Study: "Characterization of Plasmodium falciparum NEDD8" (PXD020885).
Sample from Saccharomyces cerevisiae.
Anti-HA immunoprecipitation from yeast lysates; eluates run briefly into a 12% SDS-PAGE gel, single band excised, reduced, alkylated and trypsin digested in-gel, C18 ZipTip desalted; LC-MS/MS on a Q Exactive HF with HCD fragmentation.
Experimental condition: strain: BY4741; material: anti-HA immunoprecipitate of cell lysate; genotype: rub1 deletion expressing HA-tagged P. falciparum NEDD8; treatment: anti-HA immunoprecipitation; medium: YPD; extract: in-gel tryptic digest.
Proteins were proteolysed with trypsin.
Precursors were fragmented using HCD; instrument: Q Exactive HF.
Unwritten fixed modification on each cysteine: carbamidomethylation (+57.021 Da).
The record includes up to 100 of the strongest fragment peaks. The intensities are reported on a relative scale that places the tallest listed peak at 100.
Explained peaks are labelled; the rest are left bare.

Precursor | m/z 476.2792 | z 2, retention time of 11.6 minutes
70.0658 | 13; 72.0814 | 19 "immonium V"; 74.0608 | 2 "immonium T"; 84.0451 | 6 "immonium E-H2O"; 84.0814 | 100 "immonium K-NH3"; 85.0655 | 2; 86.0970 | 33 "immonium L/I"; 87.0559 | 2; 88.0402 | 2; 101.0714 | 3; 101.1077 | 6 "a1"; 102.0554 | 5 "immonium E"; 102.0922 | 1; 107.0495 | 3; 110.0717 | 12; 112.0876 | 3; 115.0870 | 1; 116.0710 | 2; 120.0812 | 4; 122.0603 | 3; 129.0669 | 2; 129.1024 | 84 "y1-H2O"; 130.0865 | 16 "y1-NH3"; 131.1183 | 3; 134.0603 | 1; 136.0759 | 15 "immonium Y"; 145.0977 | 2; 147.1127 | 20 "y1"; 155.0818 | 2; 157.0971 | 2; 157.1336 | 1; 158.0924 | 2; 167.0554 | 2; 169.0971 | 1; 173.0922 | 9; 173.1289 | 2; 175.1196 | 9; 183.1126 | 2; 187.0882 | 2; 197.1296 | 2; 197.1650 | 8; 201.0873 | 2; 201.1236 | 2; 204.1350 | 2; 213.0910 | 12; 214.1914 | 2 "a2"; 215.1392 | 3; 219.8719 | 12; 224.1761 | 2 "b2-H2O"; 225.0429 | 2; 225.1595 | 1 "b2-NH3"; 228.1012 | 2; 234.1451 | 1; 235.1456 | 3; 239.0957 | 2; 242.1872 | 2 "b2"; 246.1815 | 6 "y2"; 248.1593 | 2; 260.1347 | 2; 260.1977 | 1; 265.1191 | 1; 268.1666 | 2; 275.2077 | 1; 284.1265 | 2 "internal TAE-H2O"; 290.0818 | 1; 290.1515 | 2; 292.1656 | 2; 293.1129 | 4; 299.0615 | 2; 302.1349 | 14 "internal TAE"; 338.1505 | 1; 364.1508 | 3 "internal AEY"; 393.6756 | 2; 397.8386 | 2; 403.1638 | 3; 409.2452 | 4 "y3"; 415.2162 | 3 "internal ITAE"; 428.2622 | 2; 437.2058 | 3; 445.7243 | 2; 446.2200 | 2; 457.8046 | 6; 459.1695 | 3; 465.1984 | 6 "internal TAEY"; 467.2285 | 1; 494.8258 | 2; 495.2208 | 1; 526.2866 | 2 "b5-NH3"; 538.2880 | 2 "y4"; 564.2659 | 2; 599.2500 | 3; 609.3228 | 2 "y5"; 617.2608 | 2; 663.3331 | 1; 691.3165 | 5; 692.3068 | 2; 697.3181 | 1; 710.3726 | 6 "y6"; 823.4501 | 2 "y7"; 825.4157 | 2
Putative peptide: KITAEYVK
Match confidence: 99%
Modified residues: none
Chemical formula: C44H74N10O13
Calculated monoisotopic mass: 950.5437 Da
Matched intensity: 63%
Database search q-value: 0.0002
Protein's organism: Saccharomyces cerevisiae
Order taken from the database: none